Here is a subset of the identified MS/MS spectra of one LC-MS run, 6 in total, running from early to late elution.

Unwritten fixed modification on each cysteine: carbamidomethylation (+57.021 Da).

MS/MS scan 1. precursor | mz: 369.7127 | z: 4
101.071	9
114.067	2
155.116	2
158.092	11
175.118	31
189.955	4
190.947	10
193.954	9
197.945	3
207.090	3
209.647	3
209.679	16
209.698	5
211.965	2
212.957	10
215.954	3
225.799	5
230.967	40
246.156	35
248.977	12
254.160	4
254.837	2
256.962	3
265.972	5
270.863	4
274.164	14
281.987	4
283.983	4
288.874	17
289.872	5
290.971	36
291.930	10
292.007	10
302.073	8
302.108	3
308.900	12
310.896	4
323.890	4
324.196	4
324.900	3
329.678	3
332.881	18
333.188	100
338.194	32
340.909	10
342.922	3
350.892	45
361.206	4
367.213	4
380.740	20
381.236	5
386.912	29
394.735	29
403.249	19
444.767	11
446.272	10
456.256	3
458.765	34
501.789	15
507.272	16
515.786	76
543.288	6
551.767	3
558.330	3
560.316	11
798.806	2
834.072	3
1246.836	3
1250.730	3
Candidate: RRPHQLQNLSAR
Confidence: almost certain, 99%
Alternative assignments: none
Ions assigned: Imm-Q at 101.071 | y1-17 at 158.092 | y1 at 175.118 | b5(3+) at 225.799 | y2 at 246.156 | int(RP) at 254.160 | b4(2+) at 274.164 | b5-17(2+) at 329.678 | y3 at 333.188 | b5(2+) at 338.194 | b6(2+) at 394.735 | y4 at 446.272 | y8-18(2+) at 456.256 | b7(2+) at 458.765 | b8-17(2+) at 507.272 | b8(2+) at 515.786 | y5-17 at 543.288 | y5 at 560.316

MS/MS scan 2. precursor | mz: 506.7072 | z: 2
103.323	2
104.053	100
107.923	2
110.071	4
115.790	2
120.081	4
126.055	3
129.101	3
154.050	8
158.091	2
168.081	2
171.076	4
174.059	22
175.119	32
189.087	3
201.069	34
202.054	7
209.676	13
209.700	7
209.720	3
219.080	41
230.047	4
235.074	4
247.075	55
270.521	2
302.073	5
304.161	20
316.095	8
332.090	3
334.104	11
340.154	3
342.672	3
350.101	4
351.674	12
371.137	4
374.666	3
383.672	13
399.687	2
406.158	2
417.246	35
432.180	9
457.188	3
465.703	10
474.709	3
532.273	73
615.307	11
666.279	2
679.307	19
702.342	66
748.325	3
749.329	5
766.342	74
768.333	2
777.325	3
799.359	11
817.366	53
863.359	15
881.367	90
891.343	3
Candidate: MDSM(ox)DLER
Confidence: almost certain, 99%
Alternative assignments: none
Ions assigned: Imm-M at 104.053 | y1-17 at 158.091 | y1 at 175.119 | a2 at 219.080 | int(SM(ox)) at 235.074 | b2 at 247.075 | y2 at 304.161 | b3-18 at 316.095 | int(DSM(ox)-18) at 332.090 | b3 at 334.104 | y5(2+) at 340.154 | int(DSM(ox)) at 350.101 | y6-64(2+) at 351.674 | y6-18(2+) at 374.666 | y6(2+) at 383.672 | y3 at 417.246 | y7-18(2+) at 432.180 | parent-64(2+) at 474.709 | y4 at 532.273 | y5-64 at 615.307 | y5 at 679.307 | y6-64 at 702.342 | y6-18 at 748.325 | y6 at 766.342 | y7-64 at 817.366 | y7-18 at 863.359 | y7 at 881.367

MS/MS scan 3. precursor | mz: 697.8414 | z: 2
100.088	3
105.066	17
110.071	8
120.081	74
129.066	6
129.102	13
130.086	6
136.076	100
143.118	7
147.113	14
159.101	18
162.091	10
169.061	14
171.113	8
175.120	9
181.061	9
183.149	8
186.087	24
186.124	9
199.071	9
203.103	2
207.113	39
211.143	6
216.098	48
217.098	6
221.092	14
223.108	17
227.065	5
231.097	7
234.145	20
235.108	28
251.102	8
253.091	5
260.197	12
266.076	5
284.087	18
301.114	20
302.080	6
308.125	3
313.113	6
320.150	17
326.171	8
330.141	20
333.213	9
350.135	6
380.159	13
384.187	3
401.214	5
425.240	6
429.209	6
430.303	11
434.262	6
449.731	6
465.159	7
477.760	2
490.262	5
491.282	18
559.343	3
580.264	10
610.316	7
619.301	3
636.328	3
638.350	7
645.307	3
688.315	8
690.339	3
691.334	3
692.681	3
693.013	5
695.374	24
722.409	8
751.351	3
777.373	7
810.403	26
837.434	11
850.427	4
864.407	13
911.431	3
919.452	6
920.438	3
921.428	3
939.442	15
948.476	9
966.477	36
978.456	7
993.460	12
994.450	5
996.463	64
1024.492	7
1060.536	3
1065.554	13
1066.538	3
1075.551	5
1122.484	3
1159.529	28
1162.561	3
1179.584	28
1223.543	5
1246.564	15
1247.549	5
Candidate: SQNVEDYEGIIK
Confidence: almost certain, 99%
Alternative assignments: none
Ions assigned: y1-18 at 129.102 | y1-17 at 130.086 | Imm-Y at 136.076 | y1 at 147.113 | b2-17 at 199.071 | b2 at 216.098 | y2 at 260.197 | b3-17 at 313.113 | b3 at 330.141 | int(YEG) at 350.135 | a4 at 401.214 | b4 at 429.209 | y4 at 430.303 | int(DYEG) at 465.159 | y5 at 559.343 | y6 at 722.409 | y7 at 837.434 | y8-18 at 948.476 | y8 at 966.477 | y9 at 1065.554 | y10-17 at 1162.561 | y10 at 1179.584
Likely interfering peptide: FSYGEDGFGTVSK/2 at m/z 697.32, with y2 at 234.145 | b2 at 235.108 | y3 at 333.213 | y4 at 434.262 | y5 at 491.282 | y6 at 638.350 | y7 at 695.374 | y8 at 810.403 | y9 at 939.442 | y10 at 996.463 | y11 at 1159.529 | y12 at 1246.564

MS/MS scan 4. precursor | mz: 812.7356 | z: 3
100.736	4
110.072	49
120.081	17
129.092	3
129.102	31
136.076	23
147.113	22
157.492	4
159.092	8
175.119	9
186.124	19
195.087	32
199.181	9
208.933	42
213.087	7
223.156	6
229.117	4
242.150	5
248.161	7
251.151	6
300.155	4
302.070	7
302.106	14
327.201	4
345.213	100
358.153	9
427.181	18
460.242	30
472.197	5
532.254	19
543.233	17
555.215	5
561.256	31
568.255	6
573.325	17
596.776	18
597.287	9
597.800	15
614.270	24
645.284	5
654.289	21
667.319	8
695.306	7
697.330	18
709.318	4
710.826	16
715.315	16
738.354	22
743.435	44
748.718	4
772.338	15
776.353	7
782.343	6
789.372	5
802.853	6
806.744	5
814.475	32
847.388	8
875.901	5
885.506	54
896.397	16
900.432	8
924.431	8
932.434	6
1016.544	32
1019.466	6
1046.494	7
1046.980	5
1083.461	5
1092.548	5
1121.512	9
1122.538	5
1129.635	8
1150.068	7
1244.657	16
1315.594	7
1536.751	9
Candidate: HGYNAATGKYEDLMAAGIIDPTK
Confidence: almost certain, 99%
Alternative assignments: none
Ions assigned: Imm-H at 110.072 | y1-18 at 129.102 | Imm-Y at 136.076 | y1 at 147.113 | int(GK) at 186.124 | b2 at 195.087 | int(DP) at 213.087 | int(DL) at 229.117 | int(AGI) at 242.150 | y2 at 248.161 | y3-18 at 327.201 | y3 at 345.213 | b3 at 358.153 | y4 at 460.242 | b4 at 472.197 | b10(2+) at 532.254 | b5 at 543.233 | y5 at 573.325 | b11(2+) at 596.776 | b6 at 614.270 | b12-18(2+) at 645.284 | b12(2+) at 654.289 | b13(2+) at 710.826 | b7 at 715.315 | y7 at 743.435 | b8 at 772.338 | b14(2+) at 776.353 | b15-18(2+) at 802.853 | parent-18(3+) at 806.744 | y8 at 814.475 | b16(2+) at 847.388 | b17(2+) at 875.901 | y9 at 885.506 | b9 at 900.432 | b18(2+) at 932.434 | y10 at 1016.544 | b20(2+) at 1046.494 | y11 at 1129.635 | y22(2+) at 1150.068 | y12 at 1244.657 | y14 at 1536.751

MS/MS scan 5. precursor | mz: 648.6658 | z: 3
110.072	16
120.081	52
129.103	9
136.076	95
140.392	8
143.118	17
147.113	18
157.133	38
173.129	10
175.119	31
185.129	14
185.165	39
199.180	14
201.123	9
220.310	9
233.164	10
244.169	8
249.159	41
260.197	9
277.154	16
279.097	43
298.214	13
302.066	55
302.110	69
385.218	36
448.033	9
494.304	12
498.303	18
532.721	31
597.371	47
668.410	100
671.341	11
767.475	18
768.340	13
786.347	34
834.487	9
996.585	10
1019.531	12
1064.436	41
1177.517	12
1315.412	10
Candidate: ETHM(ox)TGIYDLVAVLTHK
Confidence: almost certain, 99%
Alternative assignments: none
Ions assigned: Imm-H at 110.072 | y1-18 at 129.103 | Imm-Y at 136.076 | y1 at 147.113 | int(IY-28) at 249.159 | int(IY) at 277.154 | int(YD) at 279.097 | y3 at 385.218 | y4 at 498.303 | b9(2+) at 532.721 | y5 at 597.371 | y6 at 668.410 | y7 at 767.475 | b7-18 at 768.340 | b7 at 786.347 | b9 at 1064.436 | b10 at 1177.517

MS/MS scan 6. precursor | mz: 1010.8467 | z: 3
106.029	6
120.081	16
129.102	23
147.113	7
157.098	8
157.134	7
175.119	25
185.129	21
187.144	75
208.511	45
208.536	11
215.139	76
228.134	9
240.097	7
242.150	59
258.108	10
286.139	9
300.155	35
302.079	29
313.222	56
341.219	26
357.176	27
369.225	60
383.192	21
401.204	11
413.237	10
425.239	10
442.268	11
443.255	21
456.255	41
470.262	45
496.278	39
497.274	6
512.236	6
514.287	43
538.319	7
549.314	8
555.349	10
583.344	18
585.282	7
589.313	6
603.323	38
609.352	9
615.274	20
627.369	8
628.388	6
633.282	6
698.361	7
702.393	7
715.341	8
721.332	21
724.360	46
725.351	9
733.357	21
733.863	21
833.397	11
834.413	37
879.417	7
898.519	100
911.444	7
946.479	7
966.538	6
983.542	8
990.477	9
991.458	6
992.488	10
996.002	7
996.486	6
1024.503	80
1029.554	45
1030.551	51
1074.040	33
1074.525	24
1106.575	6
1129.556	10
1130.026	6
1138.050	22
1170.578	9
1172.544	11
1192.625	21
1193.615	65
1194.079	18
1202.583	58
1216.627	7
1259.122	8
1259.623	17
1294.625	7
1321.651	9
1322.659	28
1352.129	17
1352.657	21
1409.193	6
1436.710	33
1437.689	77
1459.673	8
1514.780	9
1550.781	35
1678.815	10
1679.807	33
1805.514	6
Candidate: TILDAIEQVGGIYVVTADHGNAEDM(ox)VKR
Confidence: highly likely, 90%
Alternative assignments: none
Ions assigned: y1 at 175.119 | a2 at 187.144 | b2 at 215.139 | int(GGI) at 228.134 | int(LDA) at 300.155 | int(EQV) at 357.176 | int(ILDA) at 413.237 | b4-18 at 425.239 | b4 at 443.255 | int(IEQV) at 470.262 | b5-18 at 496.278 | b5 at 514.287 | y4 at 549.314 | b6-18 at 609.352 | b6 at 627.369 | y13-18(2+) at 721.332 | b9 at 983.542 | y18(2+) at 996.002 | y19(2+) at 1024.503 | y20(2+) at 1074.040 | y21-17(2+) at 1129.556 | y21(2+) at 1138.050 | y22-64(2+) at 1170.578 | y10 at 1172.544 | y22-17(2+) at 1194.079 | y22(2+) at 1202.583 | y23(2+) at 1259.122 | y23(2+) 13C at 1259.623 | y24(2+) at 1294.625 | y25(2+) at 1352.129 | y13 at 1459.673

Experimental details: The sample was taken from Arabidopsis thaliana. Experimental condition: strain: Columbia-0; genotype: wild type. The protease here was trypsin. These are HCD spectra acquired on Q Exactive HF.